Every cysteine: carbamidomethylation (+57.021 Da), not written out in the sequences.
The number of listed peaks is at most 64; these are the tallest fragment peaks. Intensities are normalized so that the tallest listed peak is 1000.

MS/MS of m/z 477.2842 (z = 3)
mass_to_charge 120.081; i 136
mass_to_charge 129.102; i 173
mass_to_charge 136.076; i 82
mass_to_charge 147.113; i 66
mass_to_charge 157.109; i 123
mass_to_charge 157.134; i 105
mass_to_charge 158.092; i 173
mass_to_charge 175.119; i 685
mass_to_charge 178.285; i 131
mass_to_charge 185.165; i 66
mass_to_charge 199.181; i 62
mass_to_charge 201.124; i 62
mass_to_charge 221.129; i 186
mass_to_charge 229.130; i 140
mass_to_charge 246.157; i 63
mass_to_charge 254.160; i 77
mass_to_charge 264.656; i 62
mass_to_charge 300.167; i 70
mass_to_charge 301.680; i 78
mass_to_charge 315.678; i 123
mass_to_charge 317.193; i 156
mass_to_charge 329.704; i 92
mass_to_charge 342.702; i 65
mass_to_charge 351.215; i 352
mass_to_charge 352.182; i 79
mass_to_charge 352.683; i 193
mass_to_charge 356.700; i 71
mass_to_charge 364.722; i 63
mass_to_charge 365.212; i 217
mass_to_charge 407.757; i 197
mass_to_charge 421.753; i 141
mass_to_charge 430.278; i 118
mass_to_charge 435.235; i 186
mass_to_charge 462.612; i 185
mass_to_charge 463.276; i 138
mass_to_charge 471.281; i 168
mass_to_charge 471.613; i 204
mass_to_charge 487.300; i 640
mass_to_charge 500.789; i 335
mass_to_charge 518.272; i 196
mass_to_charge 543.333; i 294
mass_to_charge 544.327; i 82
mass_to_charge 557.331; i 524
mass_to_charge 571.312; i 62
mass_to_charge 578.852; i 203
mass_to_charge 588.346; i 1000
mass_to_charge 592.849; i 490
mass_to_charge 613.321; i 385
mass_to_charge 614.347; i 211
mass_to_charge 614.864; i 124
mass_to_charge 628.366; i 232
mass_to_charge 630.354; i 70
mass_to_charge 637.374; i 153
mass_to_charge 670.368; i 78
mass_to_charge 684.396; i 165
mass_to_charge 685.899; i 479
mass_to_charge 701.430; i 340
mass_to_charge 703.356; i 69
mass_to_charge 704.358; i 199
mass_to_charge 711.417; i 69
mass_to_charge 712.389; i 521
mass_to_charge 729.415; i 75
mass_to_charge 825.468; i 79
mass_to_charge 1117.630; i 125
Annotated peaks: {"y1 +R": 175.119, "y2 +A": 246.157, "y3 +A": 317.193, "y4 +L": 430.278, "y5 +G": 487.300, "y6 +T": 588.346, "y7 +I": 701.430, "y7^2+": 351.215, "y11": 1117.630, "y12^2+ +R": 637.374, "b2^2+ +RR": 157.109, "b5 +PYG": 630.354, "b5^2+": 315.678, "b6 +V": 729.415, "b6^2+": 365.212, "b7^2+ +I": 421.753, "b9^2+ +TG": 500.789, "b10^2+ +L": 557.331, "b11^2+ +A": 592.849, "b12^2+ +A": 628.366, "y1-NH3": 158.092, "y2-NH3": 229.130, "y3-NH3": 300.167, "y7-NH3^2+": 342.702, "b5-NH3": 613.321, "b6-NH3": 712.389, "b6-NH3^2+": 356.700, "b7-NH3": 825.468, "b8-H2O^2+": 463.276, "p-H2O^3+": 471.281, "p-NH3^3+": 471.613, "internal RP": 254.160, "Imm-Y": 136.076}
Proposed sequence: RRPYGVITGLAAR
Certainty: very high
Error: -0.4 ppm; Matched intensity: 65%; Cleavages seen: 10 of 12; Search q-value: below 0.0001; Source protein: UAP56-interacting factor (Fyttd1, Q91Z49); Protein positions: 95-107; Measured neutral mass: 1428.831 Da; Stretches of unproven order: P3-G5

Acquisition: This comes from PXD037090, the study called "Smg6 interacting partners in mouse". This one is from Mus musculus. Recorded for this sample: material: chromatoid body from testis; genotype: control (Smg6 floxed, Ngn3-Cre negative); extract: DDX4 immunoprecipitation (chromatoid body isolation). Digestion protease: trypsin. Peptides were fragmented with HCD and the spectra were recorded on LTQ Orbitrap Elite.